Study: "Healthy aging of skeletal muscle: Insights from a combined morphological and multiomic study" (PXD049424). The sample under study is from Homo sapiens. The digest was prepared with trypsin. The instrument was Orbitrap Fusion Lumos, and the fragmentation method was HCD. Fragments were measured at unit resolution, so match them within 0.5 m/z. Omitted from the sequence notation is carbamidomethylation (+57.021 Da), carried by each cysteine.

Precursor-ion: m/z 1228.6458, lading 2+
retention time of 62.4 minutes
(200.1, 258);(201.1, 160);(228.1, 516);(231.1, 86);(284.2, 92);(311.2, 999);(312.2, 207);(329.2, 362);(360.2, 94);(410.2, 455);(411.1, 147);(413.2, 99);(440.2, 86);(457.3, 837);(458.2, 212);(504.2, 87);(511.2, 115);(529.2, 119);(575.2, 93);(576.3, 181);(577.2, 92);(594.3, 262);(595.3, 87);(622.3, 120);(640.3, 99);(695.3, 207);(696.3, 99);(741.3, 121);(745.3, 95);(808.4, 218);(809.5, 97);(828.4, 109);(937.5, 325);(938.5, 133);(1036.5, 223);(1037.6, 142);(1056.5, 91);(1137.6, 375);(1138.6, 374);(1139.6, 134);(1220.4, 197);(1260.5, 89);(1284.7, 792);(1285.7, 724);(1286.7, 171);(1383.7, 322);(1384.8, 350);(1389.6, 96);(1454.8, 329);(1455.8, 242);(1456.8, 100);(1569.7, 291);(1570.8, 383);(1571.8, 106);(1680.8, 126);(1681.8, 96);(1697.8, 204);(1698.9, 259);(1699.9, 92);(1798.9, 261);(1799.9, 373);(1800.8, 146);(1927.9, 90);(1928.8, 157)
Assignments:
360.2 → y3
457.3 → y4
594.3 → y5
695.3 → y6
808.4 → y7
937.5 → y8
1036.5 → y9
1137.6 → y10
1284.7 → y11
1383.7 → y12
1454.8 → y13
1569.7 → y14
1697.8 → y15
1798.9 → y16
1927.9 → y17
228.1 → b2
329.2 → b3
529.2 → b5
440.2 → y4-NH3
576.3 → y5-H2O
1680.8 → y15-NH3
311.2 → b3-H2O
410.2 → b4-H2O
511.2 → b5-H2O
640.3 → b6-H2O
741.3 → b7-H2O
1056.5 → b10-NH3
200.1 → a2
458.2 → y4 isotope
595.3 → y5 isotope
696.3 → y6 isotope
809.5 → y7 isotope
938.5 → y8 isotope
1037.6 → y9 isotope
1285.7 → y11 isotope
1384.8 → y12 isotope
1455.8 → y13 isotope
1681.8 → y15-NH3 isotope
1698.9 → y15 isotope
Proposed peptide: NLTVTETQDAVFTVELTHPNVK (probable)
Calculated monoisotopic mass: 2455.2595 Da; Precursor error: +7.2 ppm; Share of listed intensity explained: 74%; Cleavages seen: 17 of 21; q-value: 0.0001; Protein: Titin (TTN, Q8WZ42); Organism: Homo sapiens